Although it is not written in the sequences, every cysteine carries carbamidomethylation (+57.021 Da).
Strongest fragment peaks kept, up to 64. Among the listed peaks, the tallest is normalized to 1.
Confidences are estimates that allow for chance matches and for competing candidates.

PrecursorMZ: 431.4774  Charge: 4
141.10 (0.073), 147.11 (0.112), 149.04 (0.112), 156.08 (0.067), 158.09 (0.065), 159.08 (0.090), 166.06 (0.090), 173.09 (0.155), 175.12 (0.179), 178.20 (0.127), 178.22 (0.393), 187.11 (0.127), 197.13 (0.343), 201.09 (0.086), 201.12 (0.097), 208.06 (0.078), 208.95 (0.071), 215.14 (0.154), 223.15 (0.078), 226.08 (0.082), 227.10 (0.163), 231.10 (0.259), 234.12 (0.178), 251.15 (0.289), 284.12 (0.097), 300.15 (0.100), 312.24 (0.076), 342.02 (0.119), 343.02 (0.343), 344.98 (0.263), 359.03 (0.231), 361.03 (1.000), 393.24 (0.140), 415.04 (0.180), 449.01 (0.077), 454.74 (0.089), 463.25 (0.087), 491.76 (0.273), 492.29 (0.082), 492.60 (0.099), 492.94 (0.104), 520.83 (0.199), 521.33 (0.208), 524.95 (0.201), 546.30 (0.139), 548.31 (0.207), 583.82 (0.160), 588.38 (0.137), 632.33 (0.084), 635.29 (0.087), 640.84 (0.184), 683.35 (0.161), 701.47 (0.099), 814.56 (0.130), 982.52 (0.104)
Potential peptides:
* EIAENALGK[GG]HK[GG]ER | highly likely
Formula: C71H119N25O25
Precursor error: -0.2 ppm
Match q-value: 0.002
Source protein: Heterogeneous nuclear ribonucleoprotein H3 (HNRNPH3, P31942)
Position in protein: 68-80
Species: Homo sapiens
Neutral mass: 1721.880 Da
Order not fixed by the main ion series: E1-E4, K11-E12
Labelled peaks: {"158.09": "y1-NH3", "175.12": "y1", "215.14": "a2", "454.74": "y5-NH3(2+)", "463.25": "y5(2+)", "491.76": "y6(2+)", "546.30": "y3", "548.31": "y7(2+)", "583.82": "y8(2+)", "632.33": "y9-NH3(2+)", "640.84": "y9(2+)", "683.35": "y4", "982.52": "y6"}

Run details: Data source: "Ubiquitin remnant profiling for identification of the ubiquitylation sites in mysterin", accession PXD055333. Sample from Homo sapiens. Sample conditions: strain: HEK293T; material: cells; genotype: mysterin wild type overexpression; extract: K-ε-GG ubiquitin remnant peptide enrichment. The proteins were cleaved with trypsin. How were the spectra acquired? On Orbitrap Fusion Lumos, using HCD.